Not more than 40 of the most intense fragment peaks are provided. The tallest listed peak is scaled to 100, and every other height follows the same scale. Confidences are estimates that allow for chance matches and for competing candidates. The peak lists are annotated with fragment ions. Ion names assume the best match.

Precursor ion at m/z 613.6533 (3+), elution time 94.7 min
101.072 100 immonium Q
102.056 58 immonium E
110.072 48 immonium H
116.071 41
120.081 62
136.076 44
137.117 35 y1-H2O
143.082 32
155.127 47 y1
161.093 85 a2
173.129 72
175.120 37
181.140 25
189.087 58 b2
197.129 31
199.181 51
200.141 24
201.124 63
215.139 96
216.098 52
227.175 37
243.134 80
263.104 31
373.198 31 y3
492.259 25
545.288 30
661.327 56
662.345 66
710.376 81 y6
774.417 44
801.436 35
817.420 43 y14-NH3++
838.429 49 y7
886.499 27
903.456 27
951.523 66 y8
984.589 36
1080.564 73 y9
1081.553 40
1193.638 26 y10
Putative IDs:
1. TSQSLEIELQSHLSMK[+8.0142], 99%
Modified residues: a heavy SILAC label on K16 | Molecular formula: C71[13C]6H131N19[15N]2O28S | Matched intensity: 41% | Cleavages seen: 8 of 15 | Protein match: Keratin, type I cytoskeletal 20 (KRT20, P35900) | Protein positions: 292-307 | Protein's organism: Homo sapiens | Precursor neutral mass: 1837.938 Da | Order taken from the database: T1-S2, Q3-E6, S11-L13, S14-M15

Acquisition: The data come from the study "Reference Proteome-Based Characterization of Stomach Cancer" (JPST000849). Source species: Homo sapiens. The sample: strain: SNU-1; material: cells; health: stomach cancer; fraction: fraction 7. The digesting enzyme was trypsin. Setup: Q Exactive, HCD.